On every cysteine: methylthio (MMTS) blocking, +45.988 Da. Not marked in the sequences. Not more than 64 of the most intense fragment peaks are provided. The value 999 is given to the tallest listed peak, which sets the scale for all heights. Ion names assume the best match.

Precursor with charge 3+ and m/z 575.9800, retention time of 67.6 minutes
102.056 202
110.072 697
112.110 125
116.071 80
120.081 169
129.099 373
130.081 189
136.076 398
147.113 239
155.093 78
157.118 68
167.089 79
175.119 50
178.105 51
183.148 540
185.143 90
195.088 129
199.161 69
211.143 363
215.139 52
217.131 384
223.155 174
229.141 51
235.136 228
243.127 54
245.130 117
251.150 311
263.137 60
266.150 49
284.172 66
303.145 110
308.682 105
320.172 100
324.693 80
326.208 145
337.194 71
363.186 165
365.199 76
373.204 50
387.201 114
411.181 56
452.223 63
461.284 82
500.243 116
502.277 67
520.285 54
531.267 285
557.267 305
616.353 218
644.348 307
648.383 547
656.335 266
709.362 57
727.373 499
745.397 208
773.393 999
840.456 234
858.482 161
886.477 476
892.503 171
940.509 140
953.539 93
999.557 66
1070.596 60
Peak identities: {"y1 +K": 147.113, "y3 +SE": 363.186, "y4 +H": 500.243, "y5 +G": 557.267, "y6 +V": 656.335, "y7 +A": 727.373, "y8 +I": 840.456, "y9 +I": 953.539, "b2 +YR": 320.172, "b4 +PN": 531.267, "b5 +I": 644.348, "b6 +E": 773.393, "b6^2": 387.201, "b7 +I": 886.477, "b8 +I": 999.557, "b9 +A": 1070.596, "y7-H2O": 709.362, "b2-NH3": 303.145, "a5": 616.353, "a6": 745.397, "a7": 858.482, "GH internal": 195.088, "imm(E)": 102.056, "imm(H)": 110.072, "imm(Y)": 136.076}
Interpretation: YRPNIEIIAVGHSEK (confidence 99%)
Modified residues: none
Molecular formula: C77H124N22O23
Calculated mass: 1724.9210 Da
Cleavages seen: 11 of 14
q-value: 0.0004
Source protein: Pyruvate kinase (pyk, A0A3X8Y6M6)
Protein positions: 393-407
Taxon: Campylobacter jejuni

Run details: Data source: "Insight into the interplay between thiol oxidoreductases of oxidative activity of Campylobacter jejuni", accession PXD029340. The sample is from Campylobacter jejuni subsp. jejuni 81116. Sample details: strain: 81116; genome: CP000814; material: cells; extract: periplasmic proteins (osmotic shock, TCA precipitation); medium: BHI with 5% fetal bovine serum; time: 16-18 h; setting: microaerobic, 37 °C. Protease used: trypsin. Analysis was carried out on Q Exactive.